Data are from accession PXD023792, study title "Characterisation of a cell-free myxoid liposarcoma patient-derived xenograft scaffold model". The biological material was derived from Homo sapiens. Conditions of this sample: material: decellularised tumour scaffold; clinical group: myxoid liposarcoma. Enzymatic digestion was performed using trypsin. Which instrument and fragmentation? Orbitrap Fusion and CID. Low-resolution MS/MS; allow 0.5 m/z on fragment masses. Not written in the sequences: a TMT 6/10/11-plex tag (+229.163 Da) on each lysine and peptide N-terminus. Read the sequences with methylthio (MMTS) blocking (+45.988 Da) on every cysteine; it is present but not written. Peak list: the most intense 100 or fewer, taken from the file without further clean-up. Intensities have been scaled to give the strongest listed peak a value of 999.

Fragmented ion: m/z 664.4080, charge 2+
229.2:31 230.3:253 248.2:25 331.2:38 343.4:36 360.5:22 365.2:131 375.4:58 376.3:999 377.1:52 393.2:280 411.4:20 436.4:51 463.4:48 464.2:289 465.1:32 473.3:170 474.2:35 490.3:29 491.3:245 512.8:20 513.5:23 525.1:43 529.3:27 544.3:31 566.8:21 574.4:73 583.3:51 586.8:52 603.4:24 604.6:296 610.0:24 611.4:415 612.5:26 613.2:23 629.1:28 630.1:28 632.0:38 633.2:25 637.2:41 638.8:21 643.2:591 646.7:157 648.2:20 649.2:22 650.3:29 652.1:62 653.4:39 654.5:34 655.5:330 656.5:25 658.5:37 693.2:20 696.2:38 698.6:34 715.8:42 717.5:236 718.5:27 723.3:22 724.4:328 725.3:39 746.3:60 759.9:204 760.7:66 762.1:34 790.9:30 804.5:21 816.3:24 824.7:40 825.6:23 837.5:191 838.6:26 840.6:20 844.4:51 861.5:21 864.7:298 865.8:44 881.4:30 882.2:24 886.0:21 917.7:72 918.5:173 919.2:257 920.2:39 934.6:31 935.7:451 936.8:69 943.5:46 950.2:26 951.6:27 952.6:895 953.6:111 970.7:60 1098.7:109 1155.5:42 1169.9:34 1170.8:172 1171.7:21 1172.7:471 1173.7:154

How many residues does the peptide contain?
Its length is 7 residues.

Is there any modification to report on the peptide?
No.

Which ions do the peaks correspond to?
- 365.2: a1
- 376.3: y1
- 377.1: y1 13C
- 393.2: b1
- 436.4: a2
- 464.2: b2
- 465.1: b2 13C
- 473.3: y2-H2O
- 491.3: y2
- 583.3: a3
- 611.4: b3
- 612.5: b3 13C
- 655.5: p-H2O²⁺
- 717.5: y4
- 718.5: y4 13C
- 724.4: b4
- 725.3: b4 13C
- 837.5: b5
- 838.6: b5 13C
- 864.7: y5
- 865.8: y5 13C
- 917.7: y6-H2O
- 918.5: y6-NH3
- 935.7: y6
- 936.8: y6 13C
- 952.6: b6
- 953.6: b6 13C

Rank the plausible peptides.
YAFLLDK
Estimated confidence: 99%

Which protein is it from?
Proto-oncogene vav (VAV1, P15498), residues 423 to 429.